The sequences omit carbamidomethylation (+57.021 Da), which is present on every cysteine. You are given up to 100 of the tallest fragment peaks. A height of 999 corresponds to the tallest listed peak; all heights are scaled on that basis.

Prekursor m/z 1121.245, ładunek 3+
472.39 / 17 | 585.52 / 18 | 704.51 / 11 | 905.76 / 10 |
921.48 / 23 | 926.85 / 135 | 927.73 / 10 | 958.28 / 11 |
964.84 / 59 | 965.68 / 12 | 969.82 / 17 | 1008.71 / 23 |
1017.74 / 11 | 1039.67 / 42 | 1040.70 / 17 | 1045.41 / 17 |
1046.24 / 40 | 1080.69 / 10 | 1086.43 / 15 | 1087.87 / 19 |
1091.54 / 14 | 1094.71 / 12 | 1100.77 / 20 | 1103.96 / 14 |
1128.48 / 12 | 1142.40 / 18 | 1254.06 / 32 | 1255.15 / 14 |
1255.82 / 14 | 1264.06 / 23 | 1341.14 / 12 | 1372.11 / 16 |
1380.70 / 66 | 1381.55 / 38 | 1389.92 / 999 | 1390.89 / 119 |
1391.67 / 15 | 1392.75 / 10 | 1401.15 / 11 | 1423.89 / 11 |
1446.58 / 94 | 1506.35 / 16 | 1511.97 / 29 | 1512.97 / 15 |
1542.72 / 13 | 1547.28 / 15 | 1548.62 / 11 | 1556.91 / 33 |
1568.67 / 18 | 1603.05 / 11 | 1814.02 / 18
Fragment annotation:
y9 1039.67
y15 1814.02
y21^2 1254.06
y24^3 +PSS 926.85
y9+i 1040.70
Peptide: LNLMIPSSSHLIELYNICSHPQANIYTPK[Label:13C(6)15N(2)], 0.85 or another sequence or form, 0.15
Mods: a heavy SILAC label on K29
Chemical formula: C144[13C]6H237N37[15N]2O44S2
Calculated mass: 3360.7090 Da
Intensity explained: 11%
Backbone bonds with an ion: 4 of 28
Source protein: Uncharacterized protein (NWMN_2580, A0A0H3KAX6)
Position in protein: 7-35
Species: Staphylococcus aureus
Residues the ladder does not order: L1-I5, P6-S8, S9-L14, Y15-H20, P21-K29

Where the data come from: In terms of species, the sample is from Staphylococcus aureus subsp. aureus str. Newman. Cleaved with trypsin. Peptides were fragmented with CID. Low-resolution MS/MS; allow 0.5 m/z on fragment masses.